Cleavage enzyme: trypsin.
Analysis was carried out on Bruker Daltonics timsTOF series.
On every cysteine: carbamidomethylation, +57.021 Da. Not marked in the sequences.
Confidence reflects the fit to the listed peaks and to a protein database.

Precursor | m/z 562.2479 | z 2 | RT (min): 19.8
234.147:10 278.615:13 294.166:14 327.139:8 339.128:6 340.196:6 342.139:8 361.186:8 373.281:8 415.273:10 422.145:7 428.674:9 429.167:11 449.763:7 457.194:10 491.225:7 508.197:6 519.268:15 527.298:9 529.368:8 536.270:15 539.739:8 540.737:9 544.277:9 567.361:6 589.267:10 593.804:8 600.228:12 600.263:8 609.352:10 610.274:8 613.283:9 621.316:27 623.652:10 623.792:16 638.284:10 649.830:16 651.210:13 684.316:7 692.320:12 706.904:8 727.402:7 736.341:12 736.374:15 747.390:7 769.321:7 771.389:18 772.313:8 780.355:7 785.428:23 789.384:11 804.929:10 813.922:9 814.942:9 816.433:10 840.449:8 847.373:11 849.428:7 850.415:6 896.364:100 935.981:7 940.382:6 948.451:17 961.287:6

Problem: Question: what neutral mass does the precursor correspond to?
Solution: By the relation M = (m/z − 1.00728) × 2, M is 1122.481 Da.

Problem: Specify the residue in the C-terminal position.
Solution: D = aspartate.

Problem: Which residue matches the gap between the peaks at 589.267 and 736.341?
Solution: With a residue mass of 147.068, phenylalanine (F) matches the gap of 147.074.

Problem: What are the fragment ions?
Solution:
- y3, 361.186
- y5, 589.267
- y6, 736.341
- y7, 896.364

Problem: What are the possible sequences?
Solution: {"NICFNNARD": "98%"}